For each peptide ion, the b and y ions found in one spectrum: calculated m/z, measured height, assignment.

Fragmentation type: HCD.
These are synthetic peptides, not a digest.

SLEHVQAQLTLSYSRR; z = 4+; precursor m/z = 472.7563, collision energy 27
175.12 / 0.09 y1
201.12 / 0.24 b2
330.17 / 0.03 b3
334.68 / 0.09 y5^2
347.68 / 0.07 b6^2
383.20 / 0.09 b7^2
391.22 / 0.11 y6^2
441.74 / 0.82 y7^2
447.23 / 0.09 b8^2
467.22 / 0.12 b4
498.29 / 1.00 y8^2
520.29 / 0.20 y13^3
562.31 / 0.33 y9^2
563.30 / 0.62 y14^3
566.29 / 0.12 b5
597.83 / 0.42 y10^2
601.00 / 0.18 y15^3
654.35 / 0.05 b12^2
661.86 / 0.37 y11^2
668.35 / 0.25 y5
694.35 / 0.13 b6
711.40 / 0.43 y12^2
765.39 / 0.13 b7
893.45 / 0.07 b8

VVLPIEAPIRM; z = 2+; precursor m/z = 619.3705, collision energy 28
199.14 / 0.56 b2
312.23 / 0.14 b3
409.28 / 0.01 b4
463.76 / 1.00 y8^2
516.30 / 0.08 y4
520.30 / 0.49 y9^2
587.33 / 0.08 y5
716.38 / 0.13 y6
829.46 / 0.05 y7
926.51 / 0.49 y8
1039.60 / 0.07 y9

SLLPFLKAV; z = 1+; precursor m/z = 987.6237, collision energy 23
314.21 / 0.04 b3
317.22 / 0.19 y3
411.26 / 0.04 b4
430.30 / 0.10 y4
558.33 / 0.22 b5
671.41 / 0.73 b6
674.42 / 1.00 y6
787.51 / 0.14 y7
799.51 / 0.23 b7
870.54 / 0.98 b8

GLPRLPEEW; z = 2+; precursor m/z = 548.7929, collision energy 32
171.11 / 0.15 b2
205.10 / 0.53 y1
424.27 / 0.14 b4
463.74 / 0.06 y7^2
537.35 / 0.11 b5
560.24 / 0.08 y4
763.45 / 0.33 b7
892.49 / 0.72 b8
926.47 / 1.00 y7

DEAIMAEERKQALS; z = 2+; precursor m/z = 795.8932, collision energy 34
106.05 / 0.04 y1
219.13 / 0.02 y2
245.08 / 0.73 b2
316.11 / 1.00 b3
429.20 / 0.20 b4
516.28 / 0.03 y9^2
560.24 / 0.04 b5
581.80 / 0.11 y10^2
631.28 / 0.02 b6
638.34 / 0.07 y11^2
651.31 / 0.09 b11^2
673.86 / 0.06 y12^2
686.83 / 0.05 b12^2
702.43 / 0.06 y6
743.37 / 0.04 b13^2
831.47 / 0.12 y7
960.51 / 0.13 y8
1031.55 / 0.29 y9
1162.59 / 0.45 y10
1173.56 / 0.03 b10
1275.67 / 0.05 y11

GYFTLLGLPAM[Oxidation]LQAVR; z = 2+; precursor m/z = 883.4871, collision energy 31
175.12 / 0.06 y1
221.09 / 0.07 b2
274.19 / 0.02 y2
345.22 / 0.03 y3
368.16 / 0.08 b3
451.25 / 0.03 y8^2
469.21 / 0.11 b4
473.28 / 0.02 y4
582.29 / 0.08 b5
586.37 / 0.04 y5
695.38 / 0.03 b6
733.40 / 0.02 y6
752.40 / 0.06 b7
804.44 / 0.02 y7
865.48 / 0.02 b8
901.49 / 1.00 y8
1014.58 / 0.13 y9
1071.60 / 0.71 y10
1184.68 / 0.31 y11
1297.77 / 0.06 y12
1398.81 / 0.02 y13

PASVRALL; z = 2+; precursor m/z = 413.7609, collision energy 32
132.10 / 0.04 y1
169.10 / 0.13 b2
256.13 / 0.02 b3
256.15 / 0.02 b5^2
291.67 / 0.04 b6^2
348.21 / 0.03 b7^2
472.32 / 0.03 y4
511.30 / 0.01 b5
571.39 / 0.07 y5
582.34 / 0.03 b6
658.42 / 0.71 y6
695.42 / 0.03 b7
729.46 / 1.00 y7

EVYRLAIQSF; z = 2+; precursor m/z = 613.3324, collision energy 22
166.09 / 0.36 y1
229.12 / 0.10 b2
253.12 / 1.00 y2
366.71 / 0.03 b6^2
381.18 / 0.42 y3
423.25 / 0.04 b7^2
487.28 / 0.28 b8^2
494.26 / 0.13 y4
499.28 / 0.02 y8^2
530.79 / 0.31 b9^2
548.28 / 0.07 b4
565.30 / 0.03 y5
661.37 / 0.09 b5
678.38 / 0.02 y6
732.40 / 0.38 b6
834.48 / 0.03 y7
845.49 / 0.87 b7
973.55 / 0.92 b8
997.55 / 0.16 y8
1060.58 / 0.15 b9

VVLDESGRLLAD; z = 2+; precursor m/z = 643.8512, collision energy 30
134.04 / 0.13 y1
199.14 / 0.71 b2
205.08 / 0.19 y2
312.23 / 0.06 b3
427.26 / 0.04 b4
428.73 / 0.09 b8^2
485.27 / 0.09 b9^2
544.78 / 0.03 y10^2
644.37 / 0.62 y6
731.40 / 0.30 y7
856.45 / 0.07 b8
860.45 / 0.29 y8
969.54 / 0.11 b9
975.47 / 0.69 y9
1082.62 / 0.10 b10
1088.56 / 1.00 y10
1187.63 / 0.06 y11

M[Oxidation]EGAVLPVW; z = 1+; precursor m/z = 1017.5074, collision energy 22
277.09 / 0.01 b2
334.11 / 0.01 b3
401.22 / 0.28 y3
405.14 / 0.06 b4
504.21 / 0.24 b5
514.30 / 0.25 y4
613.37 / 0.02 y5
617.30 / 1.00 b6
714.35 / 0.04 b7
741.43 / 0.02 y7
813.42 / 0.19 b8